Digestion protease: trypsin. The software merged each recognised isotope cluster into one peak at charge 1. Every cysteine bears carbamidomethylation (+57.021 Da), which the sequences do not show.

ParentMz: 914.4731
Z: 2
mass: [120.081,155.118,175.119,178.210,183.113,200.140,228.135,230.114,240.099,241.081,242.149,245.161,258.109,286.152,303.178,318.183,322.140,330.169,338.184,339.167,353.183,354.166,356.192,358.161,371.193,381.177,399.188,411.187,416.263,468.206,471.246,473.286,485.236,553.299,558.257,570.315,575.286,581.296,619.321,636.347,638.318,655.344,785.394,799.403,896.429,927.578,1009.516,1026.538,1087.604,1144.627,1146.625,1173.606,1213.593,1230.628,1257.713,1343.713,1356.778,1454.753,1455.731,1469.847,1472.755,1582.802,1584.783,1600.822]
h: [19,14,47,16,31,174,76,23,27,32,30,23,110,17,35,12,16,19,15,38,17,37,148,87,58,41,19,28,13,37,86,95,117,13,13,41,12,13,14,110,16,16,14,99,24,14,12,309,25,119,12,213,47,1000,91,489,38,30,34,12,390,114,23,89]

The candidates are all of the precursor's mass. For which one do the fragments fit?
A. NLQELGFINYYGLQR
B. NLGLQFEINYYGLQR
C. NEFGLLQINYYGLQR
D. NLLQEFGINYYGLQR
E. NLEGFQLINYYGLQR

The peptide is NLQELGFINYYGLQR (A).

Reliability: 99%
Peak annotations: 1230.628 [y10] | 1343.713 [y11] | 1472.755 [y12] | 1026.538 [y8] | 1173.606 [y9] | 200.140 [a2] | 356.192 [b3] | 485.236 [b4] | 1582.802 [y13-H2O] | 636.347 [y5] | 258.109 [internal QE] | 799.403 [y6] | 473.286 [y4] | 1600.822 [y13] | 228.135 [b2] | 371.193 [internal LQE] | 175.119 [y1] | 1213.593 [y10-NH3] | 339.167 [b3-NH3] | 468.206 [b4-NH3] | 303.178 [y2] | 1455.731 [y12-NH3] | 1454.753 [y12-H2O] | 242.149 [internal LQ] | 240.099 [internal QE-H2O] | 896.429 [y7-NH3] | 230.114 [internal QE-CO] | 120.081 [immonium F] | 286.152 [y2-NH3] | 353.183 [internal LQE-H2O] | 655.344 [b6] | 638.318 [b6-NH3] | 338.184 [b3-H2O] | 619.321 [y5-NH3] | 416.263 [y3] | 581.296 [b5-NH3] | 1009.516 [y8-NH3] | 318.183 [internal LGF]